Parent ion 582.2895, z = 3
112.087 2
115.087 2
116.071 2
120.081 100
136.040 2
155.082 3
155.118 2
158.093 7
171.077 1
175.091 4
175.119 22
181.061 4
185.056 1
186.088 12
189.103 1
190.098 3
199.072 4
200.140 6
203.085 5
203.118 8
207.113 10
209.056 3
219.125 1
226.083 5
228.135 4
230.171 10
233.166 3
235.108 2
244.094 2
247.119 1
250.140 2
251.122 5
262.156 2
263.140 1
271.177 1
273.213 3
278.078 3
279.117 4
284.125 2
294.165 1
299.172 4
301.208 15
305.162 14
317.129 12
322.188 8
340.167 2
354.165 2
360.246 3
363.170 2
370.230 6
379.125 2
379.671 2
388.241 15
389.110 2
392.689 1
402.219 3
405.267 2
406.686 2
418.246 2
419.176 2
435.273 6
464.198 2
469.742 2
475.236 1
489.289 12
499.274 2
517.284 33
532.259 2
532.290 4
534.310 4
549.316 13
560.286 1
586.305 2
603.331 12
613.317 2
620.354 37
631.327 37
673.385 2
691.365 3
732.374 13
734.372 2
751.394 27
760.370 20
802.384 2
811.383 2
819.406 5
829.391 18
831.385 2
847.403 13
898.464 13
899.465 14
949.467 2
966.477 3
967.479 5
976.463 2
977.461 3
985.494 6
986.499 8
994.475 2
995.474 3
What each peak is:
120.081	immonium F
620.354	y5
631.327	b4
517.284	b3
751.394	y6
175.119	y1
760.370	b5
829.391	b6-H2O
388.241	b2
301.208	b1
305.162	y2-NH3
899.465	y7 isotope
847.403	b6
549.316	y4
898.464	y7
732.374	a5
186.088	internal AN
489.289	a3
603.331	y5-NH3
317.129	internal MAN
207.113	internal SF-CO
230.171	cleaved tag
322.188	y2
158.093	y1-NH3
370.230	b2-H2O
200.140	internal NI-CO
435.273	y3
985.494	y8
203.085	internal MA
251.122	internal FM-CO
819.406	a6
226.083	internal EN-H2O
967.479	y8-H2O
175.091	internal MA-CO
532.290	y4-NH3
299.172	internal ANI
228.135	internal NI
279.117	internal FM
360.246	a2
273.213	a1
966.477	a7
418.246	y3-NH3
235.108	internal SF
244.094	internal EN
112.087	immonium R-NH3
994.475	b7
734.372	y6-NH3
499.274	b3-H2O
613.317	b4-H2O
464.198	internal FMAN
976.463	b7-H2O
Proposed peptide: (tmt)-ASENESFMANIFR
Match probability: 99%
PTMs: a TMT 6/10/11-plex tag on the N-terminus; Monoisotopic mass: 1743.8453 Da; Share of listed intensity explained: 84%; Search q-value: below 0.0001; Neutral mass: 1743.847 Da; Order not fixed by the main ion series: none

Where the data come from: In terms of species, the sample is from Drosophila melanogaster. Sample details: extract: iPOND streptavidin pull-down of EdU-labelled nascent chromatin; multiplexed conditions: EdU pulse and thymidine chase replicates. Proteins were proteolysed with trypsin. The technique used to fragment the peptides was HCD.